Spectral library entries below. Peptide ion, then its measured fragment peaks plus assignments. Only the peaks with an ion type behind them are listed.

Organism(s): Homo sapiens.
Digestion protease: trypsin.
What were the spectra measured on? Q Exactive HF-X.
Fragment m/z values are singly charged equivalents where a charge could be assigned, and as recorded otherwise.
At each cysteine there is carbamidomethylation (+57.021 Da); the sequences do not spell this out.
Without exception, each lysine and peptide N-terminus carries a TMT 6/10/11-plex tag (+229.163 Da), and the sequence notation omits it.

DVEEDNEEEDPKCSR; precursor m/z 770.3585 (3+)
102.055[0.04] = immonium E
112.087[0.02] = immonium R-NH3
175.119[0.06] = y1
230.171[0.10] = cleaved tag
262.152[0.02] = y2
345.198[0.10] = b1
416.272[0.02] = a2
422.182[0.01] = y3
429.745[0.02] = y5-H2O 2+
444.267[0.05] = b2
455.319[0.01] = internal-PK
545.315[0.01] = a3
573.309[0.07] = b3
674.354[0.01] = a4
702.349[0.05] = b4
746.851[0.05] = y10 2+
817.380[0.13] = b5
859.468[0.08] = y5-NH3
876.495[1.00] = y5
931.423[0.05] = b6
991.522[0.04] = y6
1032.470[0.02] = a7
1060.465[0.04] = b7
1120.564[0.03] = y7
1189.508[0.02] = b8
1249.606[0.03] = y8
1318.547[0.02] = b9
1416.555[0.02] = b10-NH3
1433.578[0.14] = b10
1475.664[0.01] = y10-NH3
1736.766[0.02] = y12
1964.876[0.03] = y14
2309.065[0.49] = parent
Estimated confidence: 99%

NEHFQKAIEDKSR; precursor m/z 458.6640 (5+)
101.071[0.07] = immonium Q
102.055[0.07] = immonium E
110.072[1.00] = immonium H
112.087[0.07] = immonium R-NH3
120.081[0.61] = immonium F
158.093[0.10] = y1-NH3
175.119[0.39] = y1
230.171[0.83] = cleaved tag
344.214[0.30] = b1
367.724[0.06] = y4 2+
445.262[0.36] = a2
473.257[0.86] = b2
582.321[0.70] = a3
610.316[0.69] = b3
619.410[0.31] = y3
757.386[0.09] = b4
863.482[0.10] = y5
885.444[0.07] = b5
1047.602[0.23] = y7
1242.702[0.15] = b6
1404.862[0.31] = y8
1515.897[0.30] = y9-NH3
1532.920[0.47] = y9
1679.988[0.81] = y10
Estimated confidence: 99%

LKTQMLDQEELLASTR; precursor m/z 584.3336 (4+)
101.071[0.06] = immonium Q
102.055[0.20] = immonium E
104.053[0.06] = immonium M
157.134[0.03] = internal-LA-CO
158.093[0.09] = y1-NH3
175.119[0.21] = y1
185.129[0.03] = internal-LA
189.087[0.03] = internal-ST
199.181[0.03] = internal-LL-CO
227.176[0.03] = internal-LL
230.171[0.34] = cleaved tag
241.083[0.09] = internal-EE-H2O
244.094[0.04] = internal-DQ
258.109[0.03] = internal-QE
259.093[0.03] = internal-EE
259.141[0.08] = y2-NH3
276.168[0.04] = y2
343.255[0.05] = b1
346.173[0.05] = y3-NH3
363.200[0.18] = y3
416.226[0.03] = y4-H2O
417.210[0.03] = y4-NH3
434.237[0.51] = y4
547.321[0.41] = y5
660.406[0.21] = y6
700.514[0.07] = b2
789.449[0.12] = y7
801.561[0.07] = b3
901.626[0.14] = a4
918.493[0.04] = y8
929.621[0.66] = b4
1032.666[0.20] = a5
1060.662[0.59] = b5
1145.751[0.08] = a6
1173.746[0.27] = b6
1288.774[1.00] = b7
1388.838[0.11] = a8
1399.815[0.03] = b8-NH3
1416.833[0.36] = b8
1517.879[0.08] = a9
1545.876[0.31] = b9
1646.924[0.03] = a10
1657.899[0.04] = b10-NH3
1674.919[0.20] = b10
Estimated confidence: 99%

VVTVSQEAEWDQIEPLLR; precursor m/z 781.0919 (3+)
101.071[0.10] = immonium Q
102.055[0.11] = immonium E
158.093[0.07] = y1-NH3
159.092[0.37] = immonium W
175.119[0.47] = y1
230.171[1.00] = cleaved tag
271.177[0.05] = y2-NH3
301.245[0.11] = a1
329.240[0.17] = b1
428.308[0.12] = b2
481.315[0.06] = y4-NH3
498.341[0.34] = y4
511.345[0.06] = b3-H2O
529.356[0.23] = b3
610.414[0.10] = b4-H2O
627.383[0.14] = y5
628.425[0.18] = b4
697.447[0.11] = b5-H2O
715.457[0.12] = b5
740.470[0.07] = y6
825.507[0.06] = b6-H2O
843.518[0.06] = b6
868.527[0.09] = y7
972.560[0.13] = b7
983.555[0.12] = y8
1043.600[0.05] = b8
1172.640[0.07] = b9
Estimated confidence: 99%